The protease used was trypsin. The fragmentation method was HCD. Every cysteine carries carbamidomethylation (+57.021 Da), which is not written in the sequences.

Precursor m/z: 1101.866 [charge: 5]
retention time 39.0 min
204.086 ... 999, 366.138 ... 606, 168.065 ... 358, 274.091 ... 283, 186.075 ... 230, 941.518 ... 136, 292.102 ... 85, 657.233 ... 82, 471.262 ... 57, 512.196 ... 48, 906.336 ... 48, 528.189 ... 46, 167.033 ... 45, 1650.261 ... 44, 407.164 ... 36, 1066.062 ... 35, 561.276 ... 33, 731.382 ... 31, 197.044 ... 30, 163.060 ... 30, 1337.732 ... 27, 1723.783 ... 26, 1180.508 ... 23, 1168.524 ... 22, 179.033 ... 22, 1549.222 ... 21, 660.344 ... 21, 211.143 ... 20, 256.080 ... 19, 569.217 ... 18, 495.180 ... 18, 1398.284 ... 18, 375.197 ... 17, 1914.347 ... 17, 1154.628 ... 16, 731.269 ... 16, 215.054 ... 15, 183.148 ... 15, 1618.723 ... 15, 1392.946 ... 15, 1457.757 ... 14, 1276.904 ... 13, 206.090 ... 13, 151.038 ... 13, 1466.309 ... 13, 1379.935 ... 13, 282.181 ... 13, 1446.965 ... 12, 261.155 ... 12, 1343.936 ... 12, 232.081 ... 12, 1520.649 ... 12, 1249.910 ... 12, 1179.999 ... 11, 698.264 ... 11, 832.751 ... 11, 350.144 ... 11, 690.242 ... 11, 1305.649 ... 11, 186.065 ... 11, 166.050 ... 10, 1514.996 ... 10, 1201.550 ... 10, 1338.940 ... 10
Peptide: unassigned
Measured neutral mass: 5504.294 Da